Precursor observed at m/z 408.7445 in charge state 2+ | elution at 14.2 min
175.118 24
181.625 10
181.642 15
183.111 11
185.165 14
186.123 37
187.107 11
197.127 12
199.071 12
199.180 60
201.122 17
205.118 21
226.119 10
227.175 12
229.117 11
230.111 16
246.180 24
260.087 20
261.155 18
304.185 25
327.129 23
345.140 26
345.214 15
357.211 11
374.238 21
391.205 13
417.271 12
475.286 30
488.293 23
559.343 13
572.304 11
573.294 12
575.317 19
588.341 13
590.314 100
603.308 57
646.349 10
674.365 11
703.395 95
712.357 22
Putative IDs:
#1 ILDTQVK, 99%
Modifications: none; Calculated mass: 815.4753 Da; Precursor mass error: -1.0 ppm; Bond coverage: 5 of 6; Protein: Protein MSO1 (MSO1, P53604); Protein's organism: Saccharomyces cerevisiae; Order not fixed by the main ion series: V6-K7
Peak assignments: 246.180 is y2, 374.238 is y3, 475.286 is y4, 590.314 is y5, 703.395 is y6, 227.175 is b2, 357.211 is y3-17, 572.304 is y5-18, 199.180 is a2, 201.122 is internal-LD-28, 229.117 is internal-LD, 230.111 is internal-TQ, 327.129 is internal-DTQ-18, 345.140 is internal-DTQ

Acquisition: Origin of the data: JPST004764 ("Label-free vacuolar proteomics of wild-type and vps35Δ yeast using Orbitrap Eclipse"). This sample is of Saccharomyces cerevisiae origin. The sample: strain: BY4741; material: isolated vacuoles; genotype: vps35 deletion; time: stationary phase. The peptides result from digestion with trypsin. The measurements used Orbitrap Eclipse as the mass spectrometer and HCD for fragmentation.